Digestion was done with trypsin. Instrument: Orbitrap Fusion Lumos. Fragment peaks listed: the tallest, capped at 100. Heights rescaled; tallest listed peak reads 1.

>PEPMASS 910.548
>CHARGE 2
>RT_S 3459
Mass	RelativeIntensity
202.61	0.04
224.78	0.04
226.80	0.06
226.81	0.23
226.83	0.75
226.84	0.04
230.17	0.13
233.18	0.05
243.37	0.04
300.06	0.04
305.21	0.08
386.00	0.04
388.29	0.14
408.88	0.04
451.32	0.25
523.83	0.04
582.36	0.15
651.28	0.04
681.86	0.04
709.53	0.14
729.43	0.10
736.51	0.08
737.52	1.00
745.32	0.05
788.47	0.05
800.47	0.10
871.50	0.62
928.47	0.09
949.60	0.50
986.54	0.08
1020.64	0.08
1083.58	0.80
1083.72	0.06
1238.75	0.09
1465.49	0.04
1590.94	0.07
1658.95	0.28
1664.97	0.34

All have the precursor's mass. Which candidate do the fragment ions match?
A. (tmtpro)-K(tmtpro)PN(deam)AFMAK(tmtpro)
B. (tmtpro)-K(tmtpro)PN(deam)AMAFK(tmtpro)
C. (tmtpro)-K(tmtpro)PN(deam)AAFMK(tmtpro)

(tmtpro)-K(tmtpro)PN(deam)AAFMK(tmtpro), candidate C. Totals of matched b and y ions: 8 for A, 8 for B and 11 for C.

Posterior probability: 99%
Annotation: 737.52 [b1] | 1083.58 [y7] | 871.50 [y5] | 949.60 [b3] | 451.32 [y1] | 582.36 [y2] | 709.53 [a1] | 729.43 [y3] | 800.47 [y4] | 1238.75 [b6] | 305.21 [intact tag] | 1020.64 [b4] | 986.54 [y6]